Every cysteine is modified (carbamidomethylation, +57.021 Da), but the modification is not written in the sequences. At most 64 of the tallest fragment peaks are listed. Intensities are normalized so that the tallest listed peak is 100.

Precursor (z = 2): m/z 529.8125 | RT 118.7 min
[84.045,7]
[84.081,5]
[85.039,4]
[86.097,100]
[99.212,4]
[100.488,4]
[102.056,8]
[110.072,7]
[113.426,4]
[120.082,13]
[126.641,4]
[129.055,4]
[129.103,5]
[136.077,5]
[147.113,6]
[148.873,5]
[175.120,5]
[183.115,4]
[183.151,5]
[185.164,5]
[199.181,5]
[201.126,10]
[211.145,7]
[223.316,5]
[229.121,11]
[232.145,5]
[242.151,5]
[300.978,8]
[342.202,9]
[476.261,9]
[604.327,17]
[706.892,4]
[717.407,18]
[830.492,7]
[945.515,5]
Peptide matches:
1. LDILQMLGR (confidence 0.99)
PTMs: none
Molecular formula: C46H83N13O13S
Calculated mass: 1057.5954 Da
Error: +14.2 ppm
Share of listed intensity explained: 63%
Bond coverage: 7 of 8
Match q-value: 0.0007
Measured neutral mass: 1057.610 Da
Stretches of unproven order: M6-L7
Assignments: immonium L/I 86.097, y6 717.407, y5 604.327, b2 229.121, a2 201.126, b3 342.202, y4 476.261, y7 830.492, immonium Q-17 84.045, internal LQ 242.151, y8 945.515, y2 232.145, y1 175.120

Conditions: Source species: Homo sapiens. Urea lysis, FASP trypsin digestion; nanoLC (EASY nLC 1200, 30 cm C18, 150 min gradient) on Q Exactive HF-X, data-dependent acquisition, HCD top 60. Recorded for this sample: strain: HK-2; material: cells. Digestion enzyme: trypsin. Precursor fragmentation: HCD.